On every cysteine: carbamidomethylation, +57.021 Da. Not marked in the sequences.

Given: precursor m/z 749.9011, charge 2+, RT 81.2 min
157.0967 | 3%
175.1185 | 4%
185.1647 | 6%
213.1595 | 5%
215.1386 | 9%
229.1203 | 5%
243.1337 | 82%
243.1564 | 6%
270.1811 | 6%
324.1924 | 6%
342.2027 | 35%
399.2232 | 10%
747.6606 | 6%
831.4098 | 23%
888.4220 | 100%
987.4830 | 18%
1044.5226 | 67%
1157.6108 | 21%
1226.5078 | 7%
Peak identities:
  175.1185 y1
  831.4098 y9
  888.4220 y10
  987.4830 y11
  1044.5226 y12
  1157.6108 y13
  243.1337 b2
  342.2027 b3
  324.1924 b3-18
  215.1386 a2
  157.0967 internal GV
  185.1647 internal VI-28
  213.1595 internal VI
  229.1203 internal EV
  270.1811 internal VIG
  399.2232 internal EVIG
Best candidate: IEVIGVGGGGSNAVNR (0.90)
Mods: none
Theoretical neutral mass: 1497.7900 Da
Intensity explained: 95%
Bond coverage: 7 of 15
Observed mass: 1497.788 Da

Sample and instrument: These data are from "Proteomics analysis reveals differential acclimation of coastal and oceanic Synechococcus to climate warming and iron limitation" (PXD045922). Experimental condition: organism: Synechococcus sp; material: cells; medium: Aquil synthetic seawater. Enzyme used for proteolysis: trypsin. Which instrument? Q Exactive.